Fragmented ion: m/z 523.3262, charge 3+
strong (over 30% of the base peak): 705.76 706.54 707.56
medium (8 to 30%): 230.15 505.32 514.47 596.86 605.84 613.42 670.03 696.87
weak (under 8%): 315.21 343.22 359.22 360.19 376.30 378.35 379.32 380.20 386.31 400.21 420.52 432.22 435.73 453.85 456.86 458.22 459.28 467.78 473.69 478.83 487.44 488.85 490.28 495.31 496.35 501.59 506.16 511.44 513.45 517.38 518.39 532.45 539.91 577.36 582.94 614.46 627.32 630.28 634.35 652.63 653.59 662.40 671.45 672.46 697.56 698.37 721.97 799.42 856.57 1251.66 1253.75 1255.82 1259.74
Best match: [TMT6plex]-LFSK[TMT6plex]EEK[TMT6plex]
Match confidence: firm
Mods: a TMT 6/10/11-plex tag on the N-terminus, a TMT 6/10/11-plex tag on K4 and a TMT 6/10/11-plex tag on K7 | Precursor mass error: -1.4 ppm | Backbone bonds with an ion: 5 of 6 | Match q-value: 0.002 | Protein match: Ubiquitin carboxyl-terminal hydrolase 8 (USP8, P40818) | Position in protein: 970-976 | Species: Homo sapiens | Order taken from the database: S3-K4
Marked peaks: 376.30 y1 | 505.32 y2 | 539.91 y5(2+) | 613.42 y6(2+) | 343.22 b1 | 490.28 b2 | 467.78 b4(2+) | 532.45 b5(2+) | 596.86 b6(2+) | 315.21 a1 | 517.38 prec-H2O(3+) | 506.16 y2 M+1

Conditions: Sample source (organism): Homo sapiens. The sample: fraction: 2. Digestion of the proteins employed trypsin. The spectra come from Orbitrap Fusion Lumos, and fragmentation was by CID. Expect fragment mass errors of up to 0.5 m/z.